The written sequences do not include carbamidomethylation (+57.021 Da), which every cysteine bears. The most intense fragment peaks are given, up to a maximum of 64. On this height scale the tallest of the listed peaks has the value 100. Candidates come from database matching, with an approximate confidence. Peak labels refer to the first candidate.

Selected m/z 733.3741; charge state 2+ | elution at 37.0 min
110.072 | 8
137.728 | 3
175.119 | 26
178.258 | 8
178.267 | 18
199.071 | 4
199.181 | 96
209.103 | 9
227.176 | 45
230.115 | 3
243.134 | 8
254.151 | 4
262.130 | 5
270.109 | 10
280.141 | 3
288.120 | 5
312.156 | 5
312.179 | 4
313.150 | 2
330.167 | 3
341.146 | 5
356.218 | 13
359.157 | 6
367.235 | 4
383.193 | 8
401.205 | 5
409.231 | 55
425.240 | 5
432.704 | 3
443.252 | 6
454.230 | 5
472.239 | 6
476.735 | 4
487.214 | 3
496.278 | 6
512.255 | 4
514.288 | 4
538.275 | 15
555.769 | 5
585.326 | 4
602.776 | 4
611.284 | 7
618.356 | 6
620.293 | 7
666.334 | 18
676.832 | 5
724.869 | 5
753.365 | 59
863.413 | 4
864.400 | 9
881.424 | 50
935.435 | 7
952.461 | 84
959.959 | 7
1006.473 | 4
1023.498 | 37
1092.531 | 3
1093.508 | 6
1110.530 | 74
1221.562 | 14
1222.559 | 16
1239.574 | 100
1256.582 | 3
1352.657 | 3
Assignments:
immonium H 110.072
y1+ 175.119
a2+ 199.181
b2+ 227.176
SAA internal 230.115
IE internal 243.134
ESA-H2O internal 270.109
ESA internal 288.120
IES-H2O internal 312.156
y2+ 312.179
IES internal 330.167
b3+ 356.218
ESAA internal 359.157
IESA internal 401.205
y3+ 409.231
b4-H2O+ 425.240
y7-NH3++ 432.704
b4+ 443.252
y8++ 476.735
b5-H2O+ 496.278
y9++ 512.255
b5+ 514.288
y4+ 538.275
y10++ 555.769
b6+ 585.326
y11-H2O++ 611.284
y11++ 620.293
y5+ 666.334
y12++ 676.832
precursor-NH3++ 724.869
y6+ 753.365
y7-H2O+ 863.413
y7-NH3+ 864.400
y7+ 881.424
y8-NH3+ 935.435
y8+ 952.461
y9-NH3+ 1006.473
y9+ 1023.498
y10-NH3+ 1093.508
y10+ 1110.530
y11-H2O+ 1221.562
y11-H2O+ isotope 1222.559
y11+ 1239.574
y12+ 1352.657
Candidate peptides:
1. IIESAAQSQEPHR, secure
Mods: none; Monoisotopic mass: 1464.7321 Da; Precursor error: +1.1 ppm; Protein's organism: Rhizobium etli; Observed mass: 1464.734 Da; Residues the ladder does not order: none

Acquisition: The sample comes from Rhizobium etli CFN 42. Cells lysed in urea/CHAPS, reduced, alkylated with IAA, ethanol-precipitated, lysines chemically acetylated, trypsin-digested, SDC removed; nano-LC-MS/MS on Orbitrap, MaxQuant label-free identification. Cleavage enzyme: trypsin. Mass spectrometer: LTQ. Fragmentation method: HCD.